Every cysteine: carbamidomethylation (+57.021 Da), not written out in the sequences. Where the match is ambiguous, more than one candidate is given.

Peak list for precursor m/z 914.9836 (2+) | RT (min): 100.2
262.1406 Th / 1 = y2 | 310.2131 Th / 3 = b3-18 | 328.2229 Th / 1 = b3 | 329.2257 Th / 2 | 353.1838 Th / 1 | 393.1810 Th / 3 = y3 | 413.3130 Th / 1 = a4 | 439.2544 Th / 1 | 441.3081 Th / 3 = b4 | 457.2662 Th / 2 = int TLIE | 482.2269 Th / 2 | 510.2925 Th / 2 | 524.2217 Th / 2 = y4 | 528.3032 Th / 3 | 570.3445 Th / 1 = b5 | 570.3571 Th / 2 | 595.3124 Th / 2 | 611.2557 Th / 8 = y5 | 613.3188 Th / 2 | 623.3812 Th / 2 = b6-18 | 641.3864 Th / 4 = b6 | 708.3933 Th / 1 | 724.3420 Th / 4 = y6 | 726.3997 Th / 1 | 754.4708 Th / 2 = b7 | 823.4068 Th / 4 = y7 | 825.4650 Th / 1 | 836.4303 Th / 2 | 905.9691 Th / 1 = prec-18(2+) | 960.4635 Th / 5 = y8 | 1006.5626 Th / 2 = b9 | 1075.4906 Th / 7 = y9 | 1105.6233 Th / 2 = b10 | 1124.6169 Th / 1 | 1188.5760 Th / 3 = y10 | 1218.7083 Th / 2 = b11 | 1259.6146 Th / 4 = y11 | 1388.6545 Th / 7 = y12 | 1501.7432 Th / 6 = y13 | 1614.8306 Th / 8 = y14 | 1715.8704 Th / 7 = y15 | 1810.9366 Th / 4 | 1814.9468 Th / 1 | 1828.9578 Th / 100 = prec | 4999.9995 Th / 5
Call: ITLIEALDHVLSMMDK
Assignment confidence: confident
Modifications: none
Calculated monoisotopic mass: 1827.9474 Da
Intensity explained: 85%
Bonds covered: 14 of 15
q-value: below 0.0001
Order taken from the database: D15-K16

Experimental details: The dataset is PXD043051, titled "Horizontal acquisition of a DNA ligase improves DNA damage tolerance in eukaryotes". Sample source (organism): Adineta vaga. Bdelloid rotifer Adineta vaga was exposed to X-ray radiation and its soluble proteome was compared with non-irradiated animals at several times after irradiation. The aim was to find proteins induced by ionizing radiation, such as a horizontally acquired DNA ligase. Conditions of this sample: material: whole animal soluble protein extract. The peptides come from proteins digested with trypsin. Which instrument? timsTOF Pro.